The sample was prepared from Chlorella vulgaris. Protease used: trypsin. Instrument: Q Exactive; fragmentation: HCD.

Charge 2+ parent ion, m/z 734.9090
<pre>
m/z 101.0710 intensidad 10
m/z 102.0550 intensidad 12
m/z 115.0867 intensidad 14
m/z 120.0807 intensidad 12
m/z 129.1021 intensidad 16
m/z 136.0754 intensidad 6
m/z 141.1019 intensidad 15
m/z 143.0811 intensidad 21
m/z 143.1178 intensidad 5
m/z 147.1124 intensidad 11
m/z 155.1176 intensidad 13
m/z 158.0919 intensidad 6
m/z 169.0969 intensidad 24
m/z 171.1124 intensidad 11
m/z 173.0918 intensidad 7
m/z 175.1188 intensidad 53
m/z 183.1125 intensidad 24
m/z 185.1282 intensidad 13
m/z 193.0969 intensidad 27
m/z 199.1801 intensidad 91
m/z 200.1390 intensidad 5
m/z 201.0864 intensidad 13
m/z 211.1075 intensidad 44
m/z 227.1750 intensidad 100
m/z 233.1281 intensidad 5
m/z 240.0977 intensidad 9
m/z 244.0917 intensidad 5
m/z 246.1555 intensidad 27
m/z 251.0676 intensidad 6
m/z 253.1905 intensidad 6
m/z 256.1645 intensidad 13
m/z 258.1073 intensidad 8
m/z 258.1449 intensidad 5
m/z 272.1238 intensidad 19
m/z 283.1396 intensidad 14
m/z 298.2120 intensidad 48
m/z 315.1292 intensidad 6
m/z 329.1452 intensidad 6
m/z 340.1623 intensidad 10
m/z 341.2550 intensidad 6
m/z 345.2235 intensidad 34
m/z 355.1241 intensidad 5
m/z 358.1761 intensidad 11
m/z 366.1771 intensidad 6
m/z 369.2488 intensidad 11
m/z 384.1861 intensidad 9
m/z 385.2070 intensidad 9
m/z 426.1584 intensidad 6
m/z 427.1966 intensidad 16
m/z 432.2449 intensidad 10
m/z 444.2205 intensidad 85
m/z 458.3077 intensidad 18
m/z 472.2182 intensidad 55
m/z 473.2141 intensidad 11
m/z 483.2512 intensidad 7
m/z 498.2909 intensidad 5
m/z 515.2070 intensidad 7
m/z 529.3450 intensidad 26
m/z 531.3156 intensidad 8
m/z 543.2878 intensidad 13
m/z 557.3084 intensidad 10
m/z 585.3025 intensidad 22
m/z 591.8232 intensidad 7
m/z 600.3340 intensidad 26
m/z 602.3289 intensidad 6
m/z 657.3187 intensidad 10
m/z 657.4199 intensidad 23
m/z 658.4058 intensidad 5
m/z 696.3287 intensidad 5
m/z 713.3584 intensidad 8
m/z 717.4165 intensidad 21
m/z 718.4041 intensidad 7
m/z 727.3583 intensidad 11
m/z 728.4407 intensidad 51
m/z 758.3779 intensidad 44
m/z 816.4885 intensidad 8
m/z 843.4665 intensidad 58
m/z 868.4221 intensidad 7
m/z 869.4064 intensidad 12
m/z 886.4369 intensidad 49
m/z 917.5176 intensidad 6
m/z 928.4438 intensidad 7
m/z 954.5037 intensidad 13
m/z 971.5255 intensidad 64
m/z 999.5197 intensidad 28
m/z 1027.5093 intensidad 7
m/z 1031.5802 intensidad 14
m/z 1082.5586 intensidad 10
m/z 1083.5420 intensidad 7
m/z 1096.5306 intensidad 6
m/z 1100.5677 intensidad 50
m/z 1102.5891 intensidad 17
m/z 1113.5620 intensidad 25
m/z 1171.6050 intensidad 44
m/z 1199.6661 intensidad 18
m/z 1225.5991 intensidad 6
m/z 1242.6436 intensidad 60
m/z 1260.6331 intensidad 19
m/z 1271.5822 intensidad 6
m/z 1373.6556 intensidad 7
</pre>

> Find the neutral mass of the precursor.
Neutral mass: 1467.803 Da; formula: (m/z − 1.00728) × 2.

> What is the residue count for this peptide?
14 residues long.

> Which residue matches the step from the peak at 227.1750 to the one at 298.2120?
Taking the difference yields 71.0370, in agreement with alanine (A), residue mass 71.0371.

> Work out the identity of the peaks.
175.1188 y1
246.1555 y2
345.2235 y3
458.3077 y4
529.3450 y5
728.4407 y7
843.4665 y8
971.5255 y9
1100.5677 y10
1171.6050 y11
1242.6436 y12
227.1750 b2
298.2120 b3
369.2488 b4
498.2909 b5
158.0919 y1-NH3
954.5037 y9-NH3
1082.5586 y10-H2O
1083.5420 y10-NH3
199.1801 a2
341.2550 a4
115.0867 internal-AA-CO
143.0811 internal-AA
143.1178 internal-VA-CO
171.1124 internal-VA
173.0918 internal-AE-CO
185.1282 internal-LA
201.0864 internal-AE
240.0977 internal-EQ-H2O
244.0917 internal-QD
256.1645 internal-LAA
258.1073 internal-EQ
272.1238 internal-AAE
315.1292 internal-QDA
329.1452 internal-AEQ
385.2070 internal-LAAE
101.0710 immonium Q
102.0550 immonium E

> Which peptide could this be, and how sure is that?
LLAAEQDAQAIVAR (confidence 99%)